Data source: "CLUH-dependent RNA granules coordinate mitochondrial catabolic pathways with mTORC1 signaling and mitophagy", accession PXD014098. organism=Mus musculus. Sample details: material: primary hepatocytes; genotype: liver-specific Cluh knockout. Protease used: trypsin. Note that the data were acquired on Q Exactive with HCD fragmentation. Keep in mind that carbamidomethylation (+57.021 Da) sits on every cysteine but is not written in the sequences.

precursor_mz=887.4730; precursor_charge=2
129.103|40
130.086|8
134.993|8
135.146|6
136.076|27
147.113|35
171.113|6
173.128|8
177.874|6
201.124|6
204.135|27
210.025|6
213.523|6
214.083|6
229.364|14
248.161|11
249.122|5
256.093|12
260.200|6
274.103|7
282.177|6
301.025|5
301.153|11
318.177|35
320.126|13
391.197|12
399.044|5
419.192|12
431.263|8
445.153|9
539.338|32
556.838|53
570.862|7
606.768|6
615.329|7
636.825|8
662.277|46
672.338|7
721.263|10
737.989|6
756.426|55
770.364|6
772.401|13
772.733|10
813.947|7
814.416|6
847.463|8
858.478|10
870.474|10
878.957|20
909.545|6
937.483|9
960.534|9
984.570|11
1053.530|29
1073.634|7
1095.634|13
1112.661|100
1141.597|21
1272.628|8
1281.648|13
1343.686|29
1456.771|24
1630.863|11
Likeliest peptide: FDGVQDPRILMAINGK (very strong)
Elemental formula: C78H128N22O23S
Mass error: +4.0 ppm
Explained intensity: 61%
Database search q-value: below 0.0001
Organism: Mus musculus
Observed mass: 1772.931 Da
Identified fragments: 147.113 y1, 204.135 y2, 318.177 y3, 431.263 y4, 1112.661 y10, 556.838 y10^2, 756.426 y14^2, 813.947 y15^2, 320.126 b3, 419.192 b4, 662.277 b6, 1141.597 b10, 1272.628 b11, 636.825 b11^2, 1343.686 b12, 672.338 b12^2, 1456.771 b13, 814.416 b15^2, 129.103 y1-H2O, 130.086 y1-NH3, 301.153 y3-NH3, 1095.634 y10-NH3, 391.197 a4, 878.957 precursor-NH3^2